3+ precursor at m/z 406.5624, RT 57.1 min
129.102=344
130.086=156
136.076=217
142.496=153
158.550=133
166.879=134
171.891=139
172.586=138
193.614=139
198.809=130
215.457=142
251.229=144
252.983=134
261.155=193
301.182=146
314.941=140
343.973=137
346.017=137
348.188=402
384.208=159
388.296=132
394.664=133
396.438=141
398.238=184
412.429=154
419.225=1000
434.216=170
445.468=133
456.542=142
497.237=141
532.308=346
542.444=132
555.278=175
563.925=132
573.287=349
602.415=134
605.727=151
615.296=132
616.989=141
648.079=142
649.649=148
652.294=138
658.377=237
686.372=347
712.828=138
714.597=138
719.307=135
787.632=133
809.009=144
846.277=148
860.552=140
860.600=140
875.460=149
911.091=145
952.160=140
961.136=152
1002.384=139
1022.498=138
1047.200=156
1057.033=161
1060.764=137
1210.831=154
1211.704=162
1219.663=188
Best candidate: KSIDELIASNK (very high, 99%)
Modifications: none
Molecular formula: C52H92N14O19
Theoretical neutral mass: 1216.6663 Da
Mass error: -0.8 ppm
Share of listed intensity explained: 31%
Backbone bonds with an ion: 5 of 10
Measured neutral mass: 1216.665 Da
Fragment assignments:
y1-H2O 129.10
y1-NH3 130.09
y2 261.16
y3 348.19
y4 419.23
y5 532.31
b5-H2O 555.28
b5 573.29
a6 658.38
b6 686.37

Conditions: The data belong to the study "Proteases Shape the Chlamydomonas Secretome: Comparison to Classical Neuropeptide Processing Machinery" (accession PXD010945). The origin of the sample is Chlamydomonas reinhardtii. The sample: material: soluble secretome of mating gametes; extract: SDS-PAGE gel slice, tryptic digest. Digest: trypsin. Measurements were performed with Orbitrap Fusion as the instrument.